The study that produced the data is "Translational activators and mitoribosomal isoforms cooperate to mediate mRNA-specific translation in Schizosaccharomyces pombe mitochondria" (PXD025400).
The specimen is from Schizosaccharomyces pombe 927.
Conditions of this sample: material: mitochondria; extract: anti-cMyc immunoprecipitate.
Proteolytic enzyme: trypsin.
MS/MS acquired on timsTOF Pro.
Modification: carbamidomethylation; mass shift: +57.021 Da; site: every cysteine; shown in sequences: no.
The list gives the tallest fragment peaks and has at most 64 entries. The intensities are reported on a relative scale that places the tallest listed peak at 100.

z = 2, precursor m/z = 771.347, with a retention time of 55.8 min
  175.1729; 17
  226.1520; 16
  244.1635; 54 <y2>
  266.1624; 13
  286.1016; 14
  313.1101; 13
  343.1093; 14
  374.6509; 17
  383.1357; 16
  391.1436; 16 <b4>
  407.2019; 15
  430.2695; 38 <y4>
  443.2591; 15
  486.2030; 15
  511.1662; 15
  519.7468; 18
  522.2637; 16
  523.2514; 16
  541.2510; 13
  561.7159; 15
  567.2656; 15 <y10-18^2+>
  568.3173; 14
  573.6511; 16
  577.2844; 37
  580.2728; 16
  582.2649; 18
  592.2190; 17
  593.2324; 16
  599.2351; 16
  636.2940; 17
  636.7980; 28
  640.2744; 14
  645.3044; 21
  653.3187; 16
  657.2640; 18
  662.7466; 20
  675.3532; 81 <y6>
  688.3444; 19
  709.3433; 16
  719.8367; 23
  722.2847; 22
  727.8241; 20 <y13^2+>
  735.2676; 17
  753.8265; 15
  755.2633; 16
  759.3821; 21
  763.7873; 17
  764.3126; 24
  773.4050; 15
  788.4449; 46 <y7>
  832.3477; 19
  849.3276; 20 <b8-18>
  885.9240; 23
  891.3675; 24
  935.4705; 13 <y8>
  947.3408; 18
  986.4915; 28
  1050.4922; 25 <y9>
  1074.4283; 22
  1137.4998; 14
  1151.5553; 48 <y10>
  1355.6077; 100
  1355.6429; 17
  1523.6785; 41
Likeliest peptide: STSDTDM(ox)LNMSVPK [confident]
Formula: C61H104N16O26S2
Theoretical neutral mass: 1540.6749 Da
Matched intensity: 26%
Cleavages seen: 8 of 13
Taxon: Schizosaccharomyces pombe
Measured neutral mass: 1540.679 Da
Residues whose order the peaks leave open: T2-D4, N9-M10, S11-V12, P13-K14